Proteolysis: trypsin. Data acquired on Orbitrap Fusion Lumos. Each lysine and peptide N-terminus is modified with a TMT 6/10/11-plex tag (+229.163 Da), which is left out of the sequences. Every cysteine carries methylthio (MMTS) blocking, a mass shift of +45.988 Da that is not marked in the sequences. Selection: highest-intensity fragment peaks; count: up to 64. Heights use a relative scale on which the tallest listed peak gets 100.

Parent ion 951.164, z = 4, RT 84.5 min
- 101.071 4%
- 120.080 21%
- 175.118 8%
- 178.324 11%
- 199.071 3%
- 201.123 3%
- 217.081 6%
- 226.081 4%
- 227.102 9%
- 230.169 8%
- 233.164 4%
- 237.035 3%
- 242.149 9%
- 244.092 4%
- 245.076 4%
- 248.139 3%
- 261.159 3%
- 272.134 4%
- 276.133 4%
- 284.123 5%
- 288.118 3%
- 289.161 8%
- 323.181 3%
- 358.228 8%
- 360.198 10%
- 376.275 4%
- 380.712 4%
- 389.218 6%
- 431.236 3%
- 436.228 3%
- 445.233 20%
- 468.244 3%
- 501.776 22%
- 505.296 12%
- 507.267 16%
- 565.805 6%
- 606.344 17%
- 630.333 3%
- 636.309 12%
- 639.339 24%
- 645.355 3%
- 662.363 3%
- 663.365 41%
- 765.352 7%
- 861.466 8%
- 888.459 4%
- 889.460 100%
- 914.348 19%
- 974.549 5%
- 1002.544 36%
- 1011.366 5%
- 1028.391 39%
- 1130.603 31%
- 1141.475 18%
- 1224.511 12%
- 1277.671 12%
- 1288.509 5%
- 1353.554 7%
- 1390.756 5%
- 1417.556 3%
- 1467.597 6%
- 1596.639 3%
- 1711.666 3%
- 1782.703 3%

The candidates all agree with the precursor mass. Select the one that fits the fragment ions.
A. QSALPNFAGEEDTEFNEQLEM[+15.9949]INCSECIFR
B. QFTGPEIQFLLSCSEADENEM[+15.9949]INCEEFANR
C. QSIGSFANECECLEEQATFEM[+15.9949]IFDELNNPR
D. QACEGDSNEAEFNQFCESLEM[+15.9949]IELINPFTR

Selected: B, QFTGPEIQFLLSCSEADENEM[+15.9949]INCEEFANR.

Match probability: 0.99
Ion assignments: 101.071 -> imm(Q), 120.080 -> imm(F), 175.118 -> y1, 199.071 -> internal SE-H2O, 201.123 -> internal LS, 217.081 -> internal SE, 226.081 -> internal EN-H2O, 227.102 -> internal PE, 230.169 -> cleaved tag, 233.164 -> internal FL-CO, 237.035 -> internal SC, 242.149 -> internal IQ, 244.092 -> internal EN, 245.076 -> internal DE, 248.139 -> internal QF-CO, 261.159 -> internal FL, 272.134 -> y2-NH3, 276.133 -> internal QF, 284.123 -> internal GPE, 288.118 -> internal SEA, 289.161 -> y2, 358.228 -> b1, 360.198 -> y3, 389.218 -> internal IQF, 468.244 -> internal PEIQ, 505.296 -> b2, 507.267 -> y4, 606.344 -> b3, 636.309 -> y5, 645.355 -> b4-H2O, 663.365 -> b4, 765.352 -> y6, 861.466 -> a6, 889.460 -> b6, 914.348 -> y7, 974.549 -> a7, 1002.544 -> b7, 1011.366 -> y8-NH3, 1028.391 -> y8, 1130.603 -> b8, 1141.475 -> y9, 1224.511 -> y10-CH4SO, 1277.671 -> b9, 1288.509 -> y10, 1353.554 -> y11-CH4SO, 1390.756 -> b10, 1417.556 -> y11, 1467.597 -> y12-CH4SO, 1596.639 -> y13-CH4SO, 1711.666 -> y14-CH4SO, 1782.703 -> y15-CH4SO